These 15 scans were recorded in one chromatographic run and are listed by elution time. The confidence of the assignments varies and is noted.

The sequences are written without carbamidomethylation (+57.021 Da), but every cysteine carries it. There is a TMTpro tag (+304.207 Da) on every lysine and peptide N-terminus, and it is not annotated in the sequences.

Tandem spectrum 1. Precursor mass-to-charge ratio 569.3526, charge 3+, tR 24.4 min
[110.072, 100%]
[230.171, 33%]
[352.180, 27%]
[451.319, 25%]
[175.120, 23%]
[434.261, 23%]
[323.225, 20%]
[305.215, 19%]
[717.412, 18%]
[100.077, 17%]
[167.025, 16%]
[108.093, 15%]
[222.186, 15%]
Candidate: no reliable match
Precursor neutral mass: 1705.036 Da

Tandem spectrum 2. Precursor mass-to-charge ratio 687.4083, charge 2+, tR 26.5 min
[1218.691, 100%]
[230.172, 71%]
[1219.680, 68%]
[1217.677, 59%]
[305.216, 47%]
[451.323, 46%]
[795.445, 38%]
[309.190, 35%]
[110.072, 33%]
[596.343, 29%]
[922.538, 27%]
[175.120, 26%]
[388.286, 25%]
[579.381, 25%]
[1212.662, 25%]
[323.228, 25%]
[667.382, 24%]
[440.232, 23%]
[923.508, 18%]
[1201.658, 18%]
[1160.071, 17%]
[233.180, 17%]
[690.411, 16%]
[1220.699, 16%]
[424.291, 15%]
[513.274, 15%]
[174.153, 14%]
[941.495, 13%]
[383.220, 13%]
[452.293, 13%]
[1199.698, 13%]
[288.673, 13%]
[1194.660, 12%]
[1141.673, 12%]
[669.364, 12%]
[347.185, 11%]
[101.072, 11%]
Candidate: FGSAQQK
Confidence: 0.75
Other possibilities: none
Precursor neutral mass: 1372.802 Da
Peak annotations: intact tag at 305.216 | y(1)+ at 451.323 | b(5)+ at 795.445 | b(3)+ at 596.343 | y(6)+ at 922.538 | y(2)+ at 579.381 | b(4)+ at 667.382 | b(6)+ at 923.508 | y(3)-NH3+ at 690.411 | a(1)+ at 424.291 | b(1)+ at 452.293 | immonium Q at 101.072

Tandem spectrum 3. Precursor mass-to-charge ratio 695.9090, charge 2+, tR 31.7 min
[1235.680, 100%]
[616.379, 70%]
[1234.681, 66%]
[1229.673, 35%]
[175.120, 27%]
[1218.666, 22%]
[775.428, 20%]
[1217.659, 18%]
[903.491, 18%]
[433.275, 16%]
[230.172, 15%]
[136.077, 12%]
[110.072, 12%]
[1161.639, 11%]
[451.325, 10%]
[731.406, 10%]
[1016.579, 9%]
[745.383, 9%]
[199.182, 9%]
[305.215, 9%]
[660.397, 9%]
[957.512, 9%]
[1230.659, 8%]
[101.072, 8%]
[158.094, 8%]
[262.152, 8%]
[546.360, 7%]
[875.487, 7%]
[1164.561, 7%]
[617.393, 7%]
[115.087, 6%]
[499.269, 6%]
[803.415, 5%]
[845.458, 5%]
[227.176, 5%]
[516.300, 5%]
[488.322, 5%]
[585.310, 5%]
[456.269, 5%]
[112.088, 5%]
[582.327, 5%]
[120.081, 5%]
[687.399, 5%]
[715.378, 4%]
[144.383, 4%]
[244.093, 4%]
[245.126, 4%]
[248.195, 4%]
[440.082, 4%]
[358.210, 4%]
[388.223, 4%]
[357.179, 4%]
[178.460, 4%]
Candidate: QLNDQLISR
Confidence: 0.90
Other possibilities: none
Mods: only the fixed ones
Theoretical neutral mass: 1389.7901 Da
Precursor mass error: +9.6 ppm
Matched intensity: 37%
Bonds covered: 8 of 8
Protein's organism: Mus musculus
Precursor neutral mass: 1389.803 Da
Peak annotations: y(5)+ at 616.379 | y(1)+ at 175.120 | b(4)+ at 775.428 | b(5)+ at 903.491 | b(1)+ at 433.275 | y(6)+ at 731.406 | b(6)+ at 1016.579 | intact tag at 305.215 | b(3)+ at 660.397 | immonium Q at 101.072 | y(1)-NH3+ at 158.094 | y(2)+ at 262.152 | b(2)+ at 546.360 | y(7)+ at 845.458 | y(4)+ at 488.322 | immonium R-NH3 at 112.088 | parent-NH3++ at 687.399 | y(2)-NH3+ at 245.126 | y(3)-NH3+ at 358.210 | DQL internal at 357.179

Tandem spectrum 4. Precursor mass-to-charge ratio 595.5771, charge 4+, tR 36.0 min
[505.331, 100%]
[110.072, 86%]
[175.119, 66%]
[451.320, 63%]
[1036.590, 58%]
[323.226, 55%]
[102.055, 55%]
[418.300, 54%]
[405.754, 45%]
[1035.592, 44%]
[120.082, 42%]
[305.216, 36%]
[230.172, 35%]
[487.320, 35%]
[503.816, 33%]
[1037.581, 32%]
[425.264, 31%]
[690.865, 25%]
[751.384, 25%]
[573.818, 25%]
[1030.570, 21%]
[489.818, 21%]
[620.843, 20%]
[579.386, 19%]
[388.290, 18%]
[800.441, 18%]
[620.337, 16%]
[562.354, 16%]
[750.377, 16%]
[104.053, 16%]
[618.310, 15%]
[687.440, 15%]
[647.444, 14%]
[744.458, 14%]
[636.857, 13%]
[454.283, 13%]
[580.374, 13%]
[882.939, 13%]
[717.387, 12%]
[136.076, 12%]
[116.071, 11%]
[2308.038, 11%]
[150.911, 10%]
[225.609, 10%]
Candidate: unidentified
Precursor neutral mass: 2378.279 Da

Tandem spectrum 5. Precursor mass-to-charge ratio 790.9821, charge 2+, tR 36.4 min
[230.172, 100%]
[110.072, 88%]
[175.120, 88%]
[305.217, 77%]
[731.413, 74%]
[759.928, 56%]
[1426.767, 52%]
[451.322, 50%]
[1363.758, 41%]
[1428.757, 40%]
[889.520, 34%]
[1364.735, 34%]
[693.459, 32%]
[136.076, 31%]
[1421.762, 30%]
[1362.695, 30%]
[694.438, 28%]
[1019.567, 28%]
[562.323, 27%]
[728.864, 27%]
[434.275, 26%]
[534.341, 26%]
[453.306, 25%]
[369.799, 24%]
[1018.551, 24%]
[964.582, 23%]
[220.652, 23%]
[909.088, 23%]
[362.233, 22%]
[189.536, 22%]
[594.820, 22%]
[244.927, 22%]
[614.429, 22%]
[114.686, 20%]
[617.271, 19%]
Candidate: none found
Precursor neutral mass: 1579.950 Da

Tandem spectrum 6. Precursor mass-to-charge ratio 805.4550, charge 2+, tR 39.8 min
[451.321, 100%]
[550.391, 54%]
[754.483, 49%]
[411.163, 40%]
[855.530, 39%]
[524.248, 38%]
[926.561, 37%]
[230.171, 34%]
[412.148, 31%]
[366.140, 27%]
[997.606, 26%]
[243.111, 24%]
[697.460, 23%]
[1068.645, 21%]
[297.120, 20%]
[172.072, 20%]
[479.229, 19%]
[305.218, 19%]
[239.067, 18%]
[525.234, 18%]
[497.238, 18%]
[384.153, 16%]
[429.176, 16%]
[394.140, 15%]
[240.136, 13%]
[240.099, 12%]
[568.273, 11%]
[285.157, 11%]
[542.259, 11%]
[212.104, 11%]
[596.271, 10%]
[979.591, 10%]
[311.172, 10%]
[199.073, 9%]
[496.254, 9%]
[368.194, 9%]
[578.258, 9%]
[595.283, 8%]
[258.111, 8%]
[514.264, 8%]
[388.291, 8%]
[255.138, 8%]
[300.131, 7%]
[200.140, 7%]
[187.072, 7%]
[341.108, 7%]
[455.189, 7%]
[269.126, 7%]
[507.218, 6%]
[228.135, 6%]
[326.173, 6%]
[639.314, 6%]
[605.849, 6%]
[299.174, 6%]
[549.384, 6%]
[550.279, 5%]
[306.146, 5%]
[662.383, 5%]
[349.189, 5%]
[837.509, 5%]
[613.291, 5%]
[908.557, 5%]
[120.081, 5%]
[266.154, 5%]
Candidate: not identified
Precursor neutral mass: 1608.895 Da

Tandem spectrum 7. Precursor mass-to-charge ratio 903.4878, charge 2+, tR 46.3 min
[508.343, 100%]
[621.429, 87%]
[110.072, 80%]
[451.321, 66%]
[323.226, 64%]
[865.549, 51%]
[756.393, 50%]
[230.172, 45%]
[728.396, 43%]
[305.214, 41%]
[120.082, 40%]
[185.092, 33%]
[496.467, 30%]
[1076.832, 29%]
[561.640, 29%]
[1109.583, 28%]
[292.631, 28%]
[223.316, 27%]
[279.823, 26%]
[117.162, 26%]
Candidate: not identified
Precursor neutral mass: 1804.961 Da

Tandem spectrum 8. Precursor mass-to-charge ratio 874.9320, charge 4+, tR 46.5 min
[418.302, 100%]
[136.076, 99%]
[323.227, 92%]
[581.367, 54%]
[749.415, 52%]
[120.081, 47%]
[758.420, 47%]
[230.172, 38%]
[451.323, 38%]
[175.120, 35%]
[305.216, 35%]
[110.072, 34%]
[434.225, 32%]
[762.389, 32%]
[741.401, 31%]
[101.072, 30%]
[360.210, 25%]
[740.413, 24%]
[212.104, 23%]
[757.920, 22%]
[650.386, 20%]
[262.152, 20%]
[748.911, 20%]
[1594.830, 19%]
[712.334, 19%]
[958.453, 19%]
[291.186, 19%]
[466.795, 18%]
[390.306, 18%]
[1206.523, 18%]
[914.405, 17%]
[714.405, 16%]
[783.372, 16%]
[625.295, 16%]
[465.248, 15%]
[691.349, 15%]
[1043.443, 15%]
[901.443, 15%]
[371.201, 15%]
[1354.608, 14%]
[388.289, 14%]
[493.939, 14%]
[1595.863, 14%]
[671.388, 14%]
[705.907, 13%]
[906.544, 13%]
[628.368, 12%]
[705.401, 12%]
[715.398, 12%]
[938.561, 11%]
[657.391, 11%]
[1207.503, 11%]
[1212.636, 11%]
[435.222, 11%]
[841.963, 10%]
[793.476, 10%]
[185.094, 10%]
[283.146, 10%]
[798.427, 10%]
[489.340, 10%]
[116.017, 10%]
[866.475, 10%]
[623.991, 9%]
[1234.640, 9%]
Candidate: LYCVRGEVPMEGNLLEVACHCSSLRSR
Confidence: 0.75
Other possibilities: none
Precursor neutral mass: 3495.699 Da
Peak annotations: b(1)+ at 418.302 | immonium Y at 136.076 | b(2)+ at 581.367 | y(1)+ at 175.120 | intact tag at 305.216 | immonium H at 110.072 | b(3)+ at 741.401 | y(2)+ at 262.152 | a(1)+ at 390.306 | y(15)++ at 901.443 | y(6)+ at 705.401

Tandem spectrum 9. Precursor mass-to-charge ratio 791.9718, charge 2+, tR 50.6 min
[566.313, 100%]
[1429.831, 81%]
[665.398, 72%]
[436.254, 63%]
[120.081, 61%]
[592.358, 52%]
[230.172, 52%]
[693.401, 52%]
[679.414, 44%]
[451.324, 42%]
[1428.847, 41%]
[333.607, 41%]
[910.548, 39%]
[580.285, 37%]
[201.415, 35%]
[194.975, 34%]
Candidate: no reliable match
Precursor neutral mass: 1581.929 Da

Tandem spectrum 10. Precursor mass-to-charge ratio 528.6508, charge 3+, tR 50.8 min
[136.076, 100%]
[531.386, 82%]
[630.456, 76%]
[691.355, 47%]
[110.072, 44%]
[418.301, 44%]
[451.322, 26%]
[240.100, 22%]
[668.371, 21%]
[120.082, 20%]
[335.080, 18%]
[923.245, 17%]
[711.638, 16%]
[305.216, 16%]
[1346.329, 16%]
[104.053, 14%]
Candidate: unknown
Precursor neutral mass: 1582.931 Da

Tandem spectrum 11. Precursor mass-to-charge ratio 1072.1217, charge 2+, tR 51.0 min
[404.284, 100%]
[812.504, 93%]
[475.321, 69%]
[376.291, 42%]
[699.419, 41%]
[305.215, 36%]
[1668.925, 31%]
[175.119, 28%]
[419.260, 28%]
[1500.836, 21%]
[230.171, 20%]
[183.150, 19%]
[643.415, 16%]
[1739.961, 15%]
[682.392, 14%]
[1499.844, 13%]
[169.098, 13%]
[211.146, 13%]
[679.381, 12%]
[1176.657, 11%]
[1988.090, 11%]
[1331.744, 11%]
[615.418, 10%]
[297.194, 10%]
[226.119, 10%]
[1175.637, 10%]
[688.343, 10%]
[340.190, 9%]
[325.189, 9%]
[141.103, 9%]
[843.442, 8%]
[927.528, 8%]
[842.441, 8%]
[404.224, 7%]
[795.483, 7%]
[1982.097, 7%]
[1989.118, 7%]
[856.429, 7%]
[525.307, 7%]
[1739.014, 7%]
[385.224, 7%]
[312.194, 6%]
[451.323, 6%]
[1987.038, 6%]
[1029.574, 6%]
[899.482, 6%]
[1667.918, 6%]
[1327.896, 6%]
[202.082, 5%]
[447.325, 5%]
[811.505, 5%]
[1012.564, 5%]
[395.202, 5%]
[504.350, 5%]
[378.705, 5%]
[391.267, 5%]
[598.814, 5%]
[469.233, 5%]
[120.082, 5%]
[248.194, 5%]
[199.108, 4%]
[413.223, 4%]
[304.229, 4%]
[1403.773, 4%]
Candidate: none found
Precursor neutral mass: 2142.229 Da

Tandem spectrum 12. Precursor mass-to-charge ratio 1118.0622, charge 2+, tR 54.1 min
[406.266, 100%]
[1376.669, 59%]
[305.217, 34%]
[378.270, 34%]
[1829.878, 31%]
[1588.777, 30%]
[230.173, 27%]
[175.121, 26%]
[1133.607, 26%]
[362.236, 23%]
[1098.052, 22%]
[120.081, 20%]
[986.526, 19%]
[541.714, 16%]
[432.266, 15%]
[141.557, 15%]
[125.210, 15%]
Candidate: TPGSPDNEFLFMYSVAR
Confidence: 0.90
Other possibilities: none
Mods: only the fixed ones
Theoretical neutral mass: 2234.1002 Da
Precursor mass error: +4.3 ppm
Matched intensity: 77%
Bonds covered: 7 of 16
Protein's organism: Mus musculus
Precursor neutral mass: 2234.110 Da
Peak annotations: b(1)+ at 406.266 | y(11)+ at 1376.669 | intact tag at 305.217 | a(1)+ at 378.270 | y(16)+ at 1829.878 | y(13)+ at 1588.777 | y(1)+ at 175.121 | y(9)+ at 1133.607 | immonium F at 120.081 | y(8)+ at 986.526 | y(4)+ at 432.266

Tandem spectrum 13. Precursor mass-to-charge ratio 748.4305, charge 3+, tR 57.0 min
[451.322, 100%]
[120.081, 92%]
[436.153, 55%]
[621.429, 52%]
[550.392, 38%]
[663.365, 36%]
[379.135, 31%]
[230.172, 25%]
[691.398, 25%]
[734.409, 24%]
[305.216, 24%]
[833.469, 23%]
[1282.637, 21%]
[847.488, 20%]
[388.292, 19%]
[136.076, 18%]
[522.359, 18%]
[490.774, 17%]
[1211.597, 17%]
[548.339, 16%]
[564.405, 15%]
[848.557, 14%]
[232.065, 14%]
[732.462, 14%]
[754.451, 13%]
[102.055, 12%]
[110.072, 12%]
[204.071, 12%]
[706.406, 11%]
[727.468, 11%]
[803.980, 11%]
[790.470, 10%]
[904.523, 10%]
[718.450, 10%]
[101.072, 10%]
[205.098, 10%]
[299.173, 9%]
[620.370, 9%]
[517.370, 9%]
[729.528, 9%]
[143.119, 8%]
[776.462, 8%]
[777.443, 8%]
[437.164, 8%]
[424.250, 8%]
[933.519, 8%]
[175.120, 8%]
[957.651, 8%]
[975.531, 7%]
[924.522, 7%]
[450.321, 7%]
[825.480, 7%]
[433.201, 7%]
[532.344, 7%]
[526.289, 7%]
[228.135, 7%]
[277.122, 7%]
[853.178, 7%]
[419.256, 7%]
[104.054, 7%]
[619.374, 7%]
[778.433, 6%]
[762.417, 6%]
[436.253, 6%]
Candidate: none found
Precursor neutral mass: 2242.270 Da

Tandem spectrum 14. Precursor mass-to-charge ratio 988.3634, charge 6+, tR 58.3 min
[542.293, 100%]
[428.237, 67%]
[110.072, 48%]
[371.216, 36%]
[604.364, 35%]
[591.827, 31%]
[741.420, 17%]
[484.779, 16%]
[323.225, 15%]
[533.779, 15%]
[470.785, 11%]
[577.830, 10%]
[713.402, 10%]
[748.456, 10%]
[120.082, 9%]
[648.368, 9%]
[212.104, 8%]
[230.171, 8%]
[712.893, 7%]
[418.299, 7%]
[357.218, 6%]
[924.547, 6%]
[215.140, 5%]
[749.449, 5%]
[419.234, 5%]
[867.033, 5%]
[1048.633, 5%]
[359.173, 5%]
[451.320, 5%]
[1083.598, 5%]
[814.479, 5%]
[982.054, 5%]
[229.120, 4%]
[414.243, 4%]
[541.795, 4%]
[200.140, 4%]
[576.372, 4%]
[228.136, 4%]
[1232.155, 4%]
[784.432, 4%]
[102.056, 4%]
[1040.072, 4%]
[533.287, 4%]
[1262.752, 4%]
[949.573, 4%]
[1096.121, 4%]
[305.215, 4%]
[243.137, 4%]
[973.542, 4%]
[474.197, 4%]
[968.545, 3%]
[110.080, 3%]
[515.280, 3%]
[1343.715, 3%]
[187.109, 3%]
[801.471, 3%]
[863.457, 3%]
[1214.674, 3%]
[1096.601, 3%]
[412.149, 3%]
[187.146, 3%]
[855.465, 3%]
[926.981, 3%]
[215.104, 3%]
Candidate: unknown
Precursor neutral mass: 5924.137 Da

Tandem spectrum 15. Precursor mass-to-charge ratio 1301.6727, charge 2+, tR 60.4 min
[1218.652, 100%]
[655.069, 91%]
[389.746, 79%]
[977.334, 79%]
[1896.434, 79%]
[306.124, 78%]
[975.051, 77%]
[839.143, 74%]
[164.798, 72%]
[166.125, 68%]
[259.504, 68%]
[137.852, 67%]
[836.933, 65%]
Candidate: TCATRNIPDFEGDLPCK
Confidence: 0.40
Other possibilities: none
Precursor neutral mass: 2601.331 Da
Peak annotations: b(8)+ at 1218.652

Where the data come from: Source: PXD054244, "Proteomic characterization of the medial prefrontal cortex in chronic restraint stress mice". The sample material stems from Mus musculus. The sample: material: medial prefrontal cortex. Enzymatic digestion was performed using trypsin. Mass spectrometer: Orbitrap Fusion Lumos.